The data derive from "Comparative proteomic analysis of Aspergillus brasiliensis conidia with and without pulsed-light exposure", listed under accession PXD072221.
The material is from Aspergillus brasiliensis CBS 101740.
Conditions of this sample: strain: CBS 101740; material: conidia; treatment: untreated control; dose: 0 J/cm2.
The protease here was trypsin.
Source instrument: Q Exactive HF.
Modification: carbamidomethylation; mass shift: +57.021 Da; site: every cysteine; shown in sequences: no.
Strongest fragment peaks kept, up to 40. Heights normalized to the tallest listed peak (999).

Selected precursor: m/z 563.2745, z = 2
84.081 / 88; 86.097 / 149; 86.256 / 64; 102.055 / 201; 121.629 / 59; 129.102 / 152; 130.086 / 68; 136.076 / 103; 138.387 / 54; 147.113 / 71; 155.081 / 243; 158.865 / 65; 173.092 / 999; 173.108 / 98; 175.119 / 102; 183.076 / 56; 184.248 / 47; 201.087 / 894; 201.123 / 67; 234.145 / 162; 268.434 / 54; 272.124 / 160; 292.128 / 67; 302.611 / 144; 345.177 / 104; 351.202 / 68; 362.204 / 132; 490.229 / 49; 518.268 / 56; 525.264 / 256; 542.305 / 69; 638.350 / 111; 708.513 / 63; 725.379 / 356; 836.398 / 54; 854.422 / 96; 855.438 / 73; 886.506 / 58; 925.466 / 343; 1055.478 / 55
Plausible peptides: {"AEAESLYQSK": 0.99}
Calculated mass: 1124.5350 Da
Share of listed intensity explained: 76%
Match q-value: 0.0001
From protein: Keratin, type II cytoskeletal 1 (KRT1, P04264)
Protein positions: 367-376
Organism: Homo sapiens
Stretches of unproven order: A1-E2
Interpreted peaks: {"147.113": "y1+", "234.145": "y2+", "362.204": "y3+", "525.264": "y4+", "638.350": "y5+", "725.379": "y6+", "854.422": "y7+", "925.466": "y8+", "201.087": "b2+", "272.124": "b3+", "129.102": "y1-H2O+", "130.086": "y1-NH3+", "345.177": "y3-NH3+", "183.076": "b2-H2O+", "173.092": "a2+", "201.123": "internal-SL", "292.128": "internal-YQ", "84.081": "imm(K-NH3)", "86.097": "imm(L/I)", "102.055": "imm(E)", "136.076": "imm(Y)"}